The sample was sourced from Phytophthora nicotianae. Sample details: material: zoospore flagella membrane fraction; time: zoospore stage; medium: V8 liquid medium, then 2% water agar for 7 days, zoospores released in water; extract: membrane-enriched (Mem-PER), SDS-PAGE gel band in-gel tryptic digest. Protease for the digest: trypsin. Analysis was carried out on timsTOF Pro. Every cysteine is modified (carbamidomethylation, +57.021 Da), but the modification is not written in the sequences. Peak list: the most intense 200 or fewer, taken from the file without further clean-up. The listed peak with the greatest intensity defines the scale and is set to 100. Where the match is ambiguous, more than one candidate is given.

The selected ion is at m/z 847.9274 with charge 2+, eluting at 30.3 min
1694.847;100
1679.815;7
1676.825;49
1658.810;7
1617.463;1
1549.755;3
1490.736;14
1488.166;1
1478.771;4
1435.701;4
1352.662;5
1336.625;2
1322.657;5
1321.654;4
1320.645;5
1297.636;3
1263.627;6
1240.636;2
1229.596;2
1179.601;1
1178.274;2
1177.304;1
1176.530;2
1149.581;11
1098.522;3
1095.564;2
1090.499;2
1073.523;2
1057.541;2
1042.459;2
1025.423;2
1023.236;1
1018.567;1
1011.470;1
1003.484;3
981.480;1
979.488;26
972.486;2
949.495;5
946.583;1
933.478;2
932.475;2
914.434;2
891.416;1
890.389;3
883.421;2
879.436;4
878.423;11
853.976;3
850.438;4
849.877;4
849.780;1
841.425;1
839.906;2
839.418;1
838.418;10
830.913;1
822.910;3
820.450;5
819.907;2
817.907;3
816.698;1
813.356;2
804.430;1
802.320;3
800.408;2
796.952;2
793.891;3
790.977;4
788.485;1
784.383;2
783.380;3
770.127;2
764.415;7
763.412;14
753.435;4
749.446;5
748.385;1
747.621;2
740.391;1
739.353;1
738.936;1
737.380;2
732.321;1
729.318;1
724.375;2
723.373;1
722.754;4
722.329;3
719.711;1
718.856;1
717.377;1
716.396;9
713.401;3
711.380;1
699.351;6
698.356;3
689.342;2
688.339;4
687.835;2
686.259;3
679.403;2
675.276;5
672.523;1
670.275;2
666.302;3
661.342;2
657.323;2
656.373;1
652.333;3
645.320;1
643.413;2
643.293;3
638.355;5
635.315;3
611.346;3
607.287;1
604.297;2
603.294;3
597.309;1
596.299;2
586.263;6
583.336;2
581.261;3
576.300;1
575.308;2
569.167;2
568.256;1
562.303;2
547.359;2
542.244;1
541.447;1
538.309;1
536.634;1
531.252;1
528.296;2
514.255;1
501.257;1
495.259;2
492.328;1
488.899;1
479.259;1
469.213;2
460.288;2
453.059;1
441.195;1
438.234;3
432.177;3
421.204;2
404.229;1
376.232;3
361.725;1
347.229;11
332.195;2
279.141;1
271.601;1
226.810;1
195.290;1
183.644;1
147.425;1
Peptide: GFGIGNGLTDPEVQYK
Conf.: confident
Calculated mass: 1693.8312 Da
Precursor error: +5.4 ppm
Backbone bonds with an ion: 10 of 15
Interpreted peaks: precursor 1694.847 | y8 979.488 | y14 1490.736 | y6 763.412 | y10 1149.581 | y7 878.423 | y6 iso1 764.415 | b8-NH3 699.351 | y11 1263.627 | b7-NH3 586.263 | y12 iso2 1322.657 | y12 1320.645 | y12 iso1 1321.654 | b7 603.294 | b8-H2O 698.356 | y3 438.234 | b10-H2O 914.434 | y3-NH3 421.204 | y14-NH3²⁺ 737.380 | b9-NH3 800.408 | b7 iso1 604.297 | y13²⁺ 717.377